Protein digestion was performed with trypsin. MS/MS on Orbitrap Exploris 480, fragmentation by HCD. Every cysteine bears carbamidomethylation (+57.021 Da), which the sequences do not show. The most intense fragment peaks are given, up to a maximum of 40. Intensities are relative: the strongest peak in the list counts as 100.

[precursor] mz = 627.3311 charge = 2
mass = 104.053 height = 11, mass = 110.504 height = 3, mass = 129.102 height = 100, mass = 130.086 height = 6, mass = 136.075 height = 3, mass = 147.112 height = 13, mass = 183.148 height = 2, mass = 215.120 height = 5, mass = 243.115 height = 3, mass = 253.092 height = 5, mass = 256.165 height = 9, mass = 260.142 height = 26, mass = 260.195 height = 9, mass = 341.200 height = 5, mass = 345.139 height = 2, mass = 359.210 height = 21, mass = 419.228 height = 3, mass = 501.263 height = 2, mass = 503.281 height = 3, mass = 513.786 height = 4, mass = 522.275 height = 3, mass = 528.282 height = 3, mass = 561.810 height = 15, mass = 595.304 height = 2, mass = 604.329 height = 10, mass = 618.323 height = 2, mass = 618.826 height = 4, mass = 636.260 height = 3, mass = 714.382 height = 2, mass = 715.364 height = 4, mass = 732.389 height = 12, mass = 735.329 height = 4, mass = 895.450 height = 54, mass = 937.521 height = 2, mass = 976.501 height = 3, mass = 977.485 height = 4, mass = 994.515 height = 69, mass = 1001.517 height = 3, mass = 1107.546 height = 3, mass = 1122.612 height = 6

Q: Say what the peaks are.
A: 104.053 -> imm(M) | 129.102 -> y(1)-H2O | 130.086 -> y(1)-NH3 | 136.075 -> imm(Y) | 147.112 -> y(1) | 243.115 -> b(2)-NH3 | 260.142 -> b(2) | 260.195 -> y(2) | 341.200 -> b(3)-H2O | 345.139 -> internal TNE | 359.210 -> b(3) | 503.281 -> y(4) | 522.275 -> b(4) | 561.810 -> y(9)^2 | 604.329 -> y(5) | 618.323 -> prec-H2O^2 | 714.382 -> y(6)-H2O | 715.364 -> y(6)-NH3 | 732.389 -> y(6) | 895.450 -> y(7) | 976.501 -> y(8)-H2O | 977.485 -> y(8)-NH3 | 994.515 -> y(8) | 1107.546 -> b(9) | 1122.612 -> y(9)

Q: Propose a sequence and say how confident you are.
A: MKVYQTNEIK (confident)

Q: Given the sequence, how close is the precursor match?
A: Compared with the calculated m/z (627.3316), the error amounts to -0.7 ppm.